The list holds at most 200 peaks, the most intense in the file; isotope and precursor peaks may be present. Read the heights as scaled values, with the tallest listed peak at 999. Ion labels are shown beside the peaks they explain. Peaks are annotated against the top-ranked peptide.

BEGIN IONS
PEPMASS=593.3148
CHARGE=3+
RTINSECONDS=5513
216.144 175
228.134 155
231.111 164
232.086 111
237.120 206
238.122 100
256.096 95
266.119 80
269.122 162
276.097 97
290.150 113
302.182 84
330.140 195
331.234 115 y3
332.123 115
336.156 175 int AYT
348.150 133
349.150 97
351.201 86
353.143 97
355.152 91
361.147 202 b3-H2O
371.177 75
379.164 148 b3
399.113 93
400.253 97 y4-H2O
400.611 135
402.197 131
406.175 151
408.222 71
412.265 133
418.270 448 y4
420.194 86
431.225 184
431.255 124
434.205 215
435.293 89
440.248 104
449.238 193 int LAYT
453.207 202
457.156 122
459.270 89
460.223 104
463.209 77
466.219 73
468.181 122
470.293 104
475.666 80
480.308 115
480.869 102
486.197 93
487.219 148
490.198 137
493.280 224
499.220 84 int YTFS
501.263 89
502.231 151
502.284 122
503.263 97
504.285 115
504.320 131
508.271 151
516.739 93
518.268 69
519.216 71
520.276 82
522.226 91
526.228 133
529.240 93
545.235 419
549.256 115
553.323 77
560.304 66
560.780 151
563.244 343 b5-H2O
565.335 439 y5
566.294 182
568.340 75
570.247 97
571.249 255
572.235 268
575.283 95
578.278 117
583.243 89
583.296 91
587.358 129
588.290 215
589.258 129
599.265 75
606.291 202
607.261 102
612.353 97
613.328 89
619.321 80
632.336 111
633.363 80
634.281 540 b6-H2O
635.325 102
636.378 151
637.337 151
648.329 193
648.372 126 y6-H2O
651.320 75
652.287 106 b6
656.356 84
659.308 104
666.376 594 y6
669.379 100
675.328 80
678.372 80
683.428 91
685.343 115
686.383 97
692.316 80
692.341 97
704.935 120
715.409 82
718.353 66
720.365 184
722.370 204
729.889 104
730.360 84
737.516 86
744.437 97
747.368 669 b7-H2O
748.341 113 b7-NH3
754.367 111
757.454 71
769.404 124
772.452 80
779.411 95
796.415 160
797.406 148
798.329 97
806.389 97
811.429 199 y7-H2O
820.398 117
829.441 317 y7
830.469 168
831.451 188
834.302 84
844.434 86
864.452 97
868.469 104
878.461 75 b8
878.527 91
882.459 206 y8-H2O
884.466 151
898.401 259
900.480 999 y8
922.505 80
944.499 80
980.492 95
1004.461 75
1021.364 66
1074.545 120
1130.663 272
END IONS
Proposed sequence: NTYTTALLAYTFSLAK 80%; NTYTTALIAYTFSLAK 20%

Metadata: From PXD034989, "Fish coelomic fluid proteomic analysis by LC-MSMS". Proteins were cut into peptides with trypsin. MS/MS acquired on timsTOF Pro.